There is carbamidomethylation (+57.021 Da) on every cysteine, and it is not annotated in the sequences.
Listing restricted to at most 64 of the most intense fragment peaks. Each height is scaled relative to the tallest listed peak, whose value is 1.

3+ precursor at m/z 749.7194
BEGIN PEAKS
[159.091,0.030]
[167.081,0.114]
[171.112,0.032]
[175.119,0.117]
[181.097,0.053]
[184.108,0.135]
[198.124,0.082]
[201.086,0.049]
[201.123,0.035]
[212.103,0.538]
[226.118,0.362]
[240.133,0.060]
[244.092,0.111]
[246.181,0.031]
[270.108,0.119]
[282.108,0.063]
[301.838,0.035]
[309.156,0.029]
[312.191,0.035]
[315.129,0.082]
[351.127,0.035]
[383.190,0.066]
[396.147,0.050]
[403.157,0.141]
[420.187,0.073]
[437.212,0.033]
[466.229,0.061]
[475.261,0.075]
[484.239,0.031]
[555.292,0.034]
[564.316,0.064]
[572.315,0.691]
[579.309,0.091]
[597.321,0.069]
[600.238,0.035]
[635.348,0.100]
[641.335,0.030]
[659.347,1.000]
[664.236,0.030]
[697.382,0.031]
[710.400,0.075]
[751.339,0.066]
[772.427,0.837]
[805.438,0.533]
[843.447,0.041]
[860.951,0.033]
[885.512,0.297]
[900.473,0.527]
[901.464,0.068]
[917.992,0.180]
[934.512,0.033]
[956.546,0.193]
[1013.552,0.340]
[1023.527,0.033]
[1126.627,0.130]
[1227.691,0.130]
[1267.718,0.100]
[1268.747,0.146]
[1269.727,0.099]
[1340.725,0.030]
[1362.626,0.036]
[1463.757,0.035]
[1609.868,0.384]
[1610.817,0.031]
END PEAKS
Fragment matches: {"y2+ +VK": 246.181, "y5+ +NGF": 564.316, "y6+ +A": 635.348, "y8+ +AH": 843.447, "y9+ +G": 900.473, "y10+ +I": 1013.552, "y11+ +I": 1126.627, "y12+ +T": 1227.691, "y16+": 1609.868, "y16++": 805.438, "y18++ +PQ": 917.992, "y20++ +PN": 1023.527, "y17-NH3++": 860.951, "b3-NH3+": 282.108, "b4-NH3+": 396.147, "int PGD": 270.108, "int PNP": 309.156, "int PGDL": 383.190, "int PNPQ": 437.212, "int PGDLT": 484.239, "int PGDLTI": 597.321}
Best match: SNPNPQPGDLTIIGAHANGFVK
Estimated confidence: very strong, 99%
Modifications: none; Formula: C99H155N29O31; Calculated monoisotopic mass: 2246.1444 Da; Mass error: -3.6 ppm; Share of listed intensity explained: 32%; Protein: AB hydrolase-1 domain-containing protein (SMACR_06342, A0A8S9A2W5); Position in protein: 43-64; Species: Sordaria macrospora; Observed mass: 2246.136 Da
Further peaks fit a co-eluting peptide: GGEAM[Oxidation]AMGEKPTLALISPAASAR/3 at m/z 749.04, with y1+ 175.119, b3+ 244.092, b4+ 315.129, y5+ 475.261, y6+ 572.315, y7+ 659.347, y8+ 772.427, y9+ 885.512, y10+ 956.546

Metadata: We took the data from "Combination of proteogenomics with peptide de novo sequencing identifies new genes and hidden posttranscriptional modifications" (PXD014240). The sample was taken from Sordaria macrospora. Sample details: strain: R19027 (wild type); genotype: wild type; genome: PRJNA391581; material: mycelium; time: 7 days; medium: BMM liquid medium; method: trypsin digestion, pH 8. Cleaved with trypsin.